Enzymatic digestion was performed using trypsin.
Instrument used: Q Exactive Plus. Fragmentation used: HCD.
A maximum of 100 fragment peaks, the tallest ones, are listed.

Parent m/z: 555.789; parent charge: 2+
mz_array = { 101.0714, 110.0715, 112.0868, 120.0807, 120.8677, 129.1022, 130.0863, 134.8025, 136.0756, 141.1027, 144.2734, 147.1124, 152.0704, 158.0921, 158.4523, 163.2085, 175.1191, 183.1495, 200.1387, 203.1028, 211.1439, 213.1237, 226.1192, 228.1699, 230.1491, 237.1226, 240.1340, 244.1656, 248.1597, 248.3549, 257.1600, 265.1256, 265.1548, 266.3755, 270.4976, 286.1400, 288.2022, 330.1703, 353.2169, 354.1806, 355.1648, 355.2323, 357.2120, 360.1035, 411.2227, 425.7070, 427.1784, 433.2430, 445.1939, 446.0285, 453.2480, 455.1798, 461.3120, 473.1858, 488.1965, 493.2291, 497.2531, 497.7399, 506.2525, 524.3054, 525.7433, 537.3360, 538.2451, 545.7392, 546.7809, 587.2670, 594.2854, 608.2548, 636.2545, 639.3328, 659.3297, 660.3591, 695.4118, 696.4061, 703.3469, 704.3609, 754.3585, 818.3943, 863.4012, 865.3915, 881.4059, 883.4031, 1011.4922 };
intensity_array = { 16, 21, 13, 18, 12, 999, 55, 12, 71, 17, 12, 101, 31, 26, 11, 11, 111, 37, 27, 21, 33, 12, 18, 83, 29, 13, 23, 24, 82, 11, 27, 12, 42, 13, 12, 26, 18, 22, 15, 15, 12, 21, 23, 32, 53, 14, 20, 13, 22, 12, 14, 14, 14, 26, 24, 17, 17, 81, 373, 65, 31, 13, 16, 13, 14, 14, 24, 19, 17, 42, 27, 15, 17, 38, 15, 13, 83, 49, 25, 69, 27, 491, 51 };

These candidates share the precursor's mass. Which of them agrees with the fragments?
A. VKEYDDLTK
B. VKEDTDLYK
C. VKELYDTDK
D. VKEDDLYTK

Answer D: VKEDDLYTK. How many b and y ions does each candidate match? 9 for A, 8 for B, 7 for C and 12 for D.

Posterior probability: 99%
Ion assignments: 147.1124 = y1+, 248.1597 = y2+, 411.2227 = y3+, 524.3054 = y4+, 639.3328 = y5+, 754.3585 = y6+, 883.4031 = y7+, 1011.4922 = y8+, 506.2525 = y8++, 228.1699 = b2+, 357.2120 = b3+, 587.2670 = b5+, 129.1022 = y1-H2O+, 130.0863 = y1-NH3+, 230.1491 = y2-H2O+, 865.3915 = y7-H2O+, 497.7399 = y8-NH3++, 211.1439 = b2-NH3+, 546.7809 = prec-H2O++, 360.1035 = internal EDD, 473.1858 = internal EDDL, 488.1965 = internal KEDD, 493.2291 = internal DLYT, 136.0756 = imm. Y